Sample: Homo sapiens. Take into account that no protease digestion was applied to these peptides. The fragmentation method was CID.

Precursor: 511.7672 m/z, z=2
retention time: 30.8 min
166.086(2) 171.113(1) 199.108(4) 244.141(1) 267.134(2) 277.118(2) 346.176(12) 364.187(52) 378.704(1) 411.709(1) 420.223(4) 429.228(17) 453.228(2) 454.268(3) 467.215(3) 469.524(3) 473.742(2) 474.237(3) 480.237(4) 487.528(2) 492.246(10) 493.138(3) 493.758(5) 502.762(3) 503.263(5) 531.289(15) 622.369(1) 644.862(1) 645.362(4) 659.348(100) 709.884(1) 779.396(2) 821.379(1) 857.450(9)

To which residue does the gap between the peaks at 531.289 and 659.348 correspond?
A difference of 128.059 is observed; it matches glutamine (Q), residue mass 128.059.

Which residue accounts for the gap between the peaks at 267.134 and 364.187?
The separation is 97.053, consistent with proline (P) at residue mass 97.053.

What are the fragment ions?
659.35: b(6), 364.19: y(3), 429.23: b(8) 2+, 531.29: b(5), 346.18: y(3)-H2O, 492.25: y(4), 857.45: b(8), 420.22: b(8)-H2O 2+, 199.11: internal PT, 474.24: y(4)-H2O, 502.76: p-H2O 2+, 166.09: y(1), 779.40: y(7), 267.13: y(2), 378.70: b(7) 2+, 244.14: b(2), 171.11: internal PT-CO

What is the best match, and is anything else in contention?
{"SRTSVQPTF": "almost certain, 99%"}

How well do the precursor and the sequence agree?
Calc. m/z 511.7669, error +0.6 ppm.

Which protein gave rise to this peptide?
E3 ubiquitin-protein ligase UBR4 (UBR4, Q5T4S7), residues 3843 to 3851.

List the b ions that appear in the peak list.
b2, b5, b6, b7 and b8.

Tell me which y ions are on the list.
y1, y2, y3, y4 and y7.